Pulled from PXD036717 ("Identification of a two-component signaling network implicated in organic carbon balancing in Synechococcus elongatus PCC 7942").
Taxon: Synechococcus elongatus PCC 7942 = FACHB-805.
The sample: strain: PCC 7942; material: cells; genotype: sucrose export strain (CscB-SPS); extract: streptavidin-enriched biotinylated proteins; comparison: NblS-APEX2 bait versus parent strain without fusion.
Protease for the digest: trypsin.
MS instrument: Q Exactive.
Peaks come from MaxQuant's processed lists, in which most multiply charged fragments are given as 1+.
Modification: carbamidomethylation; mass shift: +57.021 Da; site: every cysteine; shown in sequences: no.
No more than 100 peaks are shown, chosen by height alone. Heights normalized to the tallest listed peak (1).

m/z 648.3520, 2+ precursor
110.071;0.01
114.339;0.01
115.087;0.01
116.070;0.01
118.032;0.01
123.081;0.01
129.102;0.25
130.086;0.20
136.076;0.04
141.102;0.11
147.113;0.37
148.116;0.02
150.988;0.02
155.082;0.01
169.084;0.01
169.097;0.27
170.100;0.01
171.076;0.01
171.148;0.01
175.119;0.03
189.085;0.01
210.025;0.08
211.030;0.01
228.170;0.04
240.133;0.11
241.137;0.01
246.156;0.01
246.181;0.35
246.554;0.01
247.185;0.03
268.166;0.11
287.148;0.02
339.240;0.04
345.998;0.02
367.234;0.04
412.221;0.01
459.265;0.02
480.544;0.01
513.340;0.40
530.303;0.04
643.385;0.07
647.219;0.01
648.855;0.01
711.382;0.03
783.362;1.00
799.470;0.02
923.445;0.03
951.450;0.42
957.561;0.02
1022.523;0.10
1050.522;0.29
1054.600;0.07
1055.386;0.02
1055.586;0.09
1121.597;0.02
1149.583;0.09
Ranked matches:
* (pyro)-QALRDTDPAVVK, strong
Modified residues: cyclisation to pyroglutamate on the N-terminus
Molecular formula: C56H94N16O19
Monoisotopic mass: 1294.6881 Da
Mass error: +1.0 ppm
Intensity explained: 81%
Bonds covered: 4 of 11
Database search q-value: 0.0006
Ions assigned:
ion	m/z
b7	783.362
b9	951.450
y5	513.340
y1	147.113
y2	246.181
b10	1050.522
int. PA	169.097
y1-H2O	129.102
y1-NH3	130.086
a3	268.166
int. PA-CO	141.102
a10	1022.523
b11	1149.583
y2-H2O	228.170
int. PAVV	367.234
y2 iso1	247.185
a11	1121.597
y1 iso1	148.116
int. PA iso1	170.100
a2	155.082